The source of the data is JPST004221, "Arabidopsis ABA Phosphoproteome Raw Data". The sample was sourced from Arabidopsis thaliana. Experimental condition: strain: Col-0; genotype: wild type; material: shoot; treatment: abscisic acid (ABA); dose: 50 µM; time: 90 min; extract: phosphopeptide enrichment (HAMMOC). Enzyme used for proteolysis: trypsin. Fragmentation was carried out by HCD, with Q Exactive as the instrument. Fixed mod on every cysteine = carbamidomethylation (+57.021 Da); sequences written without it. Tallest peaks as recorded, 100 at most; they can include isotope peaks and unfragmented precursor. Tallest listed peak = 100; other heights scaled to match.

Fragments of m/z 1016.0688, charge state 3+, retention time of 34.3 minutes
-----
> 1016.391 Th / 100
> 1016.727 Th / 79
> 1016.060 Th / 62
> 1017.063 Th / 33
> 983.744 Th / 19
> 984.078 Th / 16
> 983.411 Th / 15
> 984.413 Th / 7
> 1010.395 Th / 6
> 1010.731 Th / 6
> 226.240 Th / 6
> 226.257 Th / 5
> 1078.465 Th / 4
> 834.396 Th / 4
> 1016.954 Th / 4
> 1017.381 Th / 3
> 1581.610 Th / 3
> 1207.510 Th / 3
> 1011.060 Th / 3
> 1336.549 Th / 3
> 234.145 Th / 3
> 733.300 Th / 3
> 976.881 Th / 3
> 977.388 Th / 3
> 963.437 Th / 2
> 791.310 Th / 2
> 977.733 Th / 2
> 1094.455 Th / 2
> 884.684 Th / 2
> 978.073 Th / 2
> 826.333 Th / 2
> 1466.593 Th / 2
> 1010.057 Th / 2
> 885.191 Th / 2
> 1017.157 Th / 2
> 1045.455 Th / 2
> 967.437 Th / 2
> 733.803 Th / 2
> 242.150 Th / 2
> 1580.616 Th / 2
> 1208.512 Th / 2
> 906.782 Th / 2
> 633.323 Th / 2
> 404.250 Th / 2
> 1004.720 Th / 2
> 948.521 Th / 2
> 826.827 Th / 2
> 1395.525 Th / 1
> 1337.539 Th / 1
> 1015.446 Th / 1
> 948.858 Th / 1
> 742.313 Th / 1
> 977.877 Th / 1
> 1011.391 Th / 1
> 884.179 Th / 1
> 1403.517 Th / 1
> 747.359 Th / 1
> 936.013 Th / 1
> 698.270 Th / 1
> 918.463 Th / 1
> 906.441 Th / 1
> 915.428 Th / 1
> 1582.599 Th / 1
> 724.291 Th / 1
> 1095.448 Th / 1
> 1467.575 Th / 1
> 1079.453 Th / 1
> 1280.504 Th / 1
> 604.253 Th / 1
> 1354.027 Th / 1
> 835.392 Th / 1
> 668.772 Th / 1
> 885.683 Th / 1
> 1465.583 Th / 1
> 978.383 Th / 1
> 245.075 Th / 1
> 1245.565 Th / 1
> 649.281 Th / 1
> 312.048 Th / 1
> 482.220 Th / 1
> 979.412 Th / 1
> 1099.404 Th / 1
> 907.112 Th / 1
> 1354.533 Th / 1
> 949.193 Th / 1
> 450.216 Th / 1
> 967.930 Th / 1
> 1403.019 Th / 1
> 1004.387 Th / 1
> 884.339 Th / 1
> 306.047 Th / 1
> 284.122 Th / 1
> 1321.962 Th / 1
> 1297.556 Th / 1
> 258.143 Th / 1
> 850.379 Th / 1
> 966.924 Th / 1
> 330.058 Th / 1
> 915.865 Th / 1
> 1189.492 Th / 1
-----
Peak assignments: 404.250 is y3 | 633.323 is y6 | 747.359 is y7 | 834.396 is y8 | 963.437 is y9 | 482.220 is y9^2+ | 1078.465 is y10 | 1207.510 is y11 | 604.253 is y11^2+ | 1336.549 is y12 | 668.772 is y12^2+ | 1465.583 is y13 | 733.300 is y13^2+ | 1580.616 is y14 | 826.333 is y15^2+ | 976.881 is y18^2+ | 1403.019 is y25^2+ | 242.150 is b2 | 850.379 is b7 | 979.412 is b8 | 1094.455 is b9 | 1280.504 is b11 | 1395.525 is b12 | 698.270 is b12^2+ | 1466.593 is b13 | 1581.610 is b14 | 791.310 is b14^2+ | 1321.962 is b24^2+ | 258.143 is y2-18 | 1189.492 is y11-18 | 724.291 is y13-18^2+ | 1354.027 is y25-98^2+ | 1297.556 is b12-98 | 649.281 is b12-98^2+ | 742.313 is b14-98^2+ | 983.411 is parent-98^3+ | 1010.057 is parent-18^3+ | 1010.395 is parent-17^3+ | 1016.060 is parent^3+ | 245.075 is internal DE | 733.803 is y13^2+ iso1 | 826.827 is y15^2+ iso1 | 835.392 is y8 iso1 | 977.388 is y18^2+ iso1 | 983.744 is parent-98^3+ iso1 | 984.078 is parent-98^3+ iso2 | 984.413 is parent-98^3+ iso3 | 1010.731 is parent-17^3+ iso1 | 1011.060 is parent-17^3+ iso2 | 1011.391 is parent-17^3+ iso3 | 1016.391 is parent^3+ iso1 | 1016.727 is parent^3+ iso2 | 1017.063 is parent^3+ iso3 | 1208.512 is y11 iso1 | 1354.533 is y25-98^2+ iso1 | 1403.517 is y25^2+ iso1
Best hit: IQGLRS[+79.9663]DEDGEDADEEEDESNGGDKEK [0.99]
Monoisotopic mass: 3045.1844 Da
Explained intensity: 85%
Bonds covered: 16 of 26
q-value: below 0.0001
Neutral mass: 3045.185 Da
Order not fixed by the main ion series: I1-Q2, G3-D7, G10-E11, G22-D24, K25-K27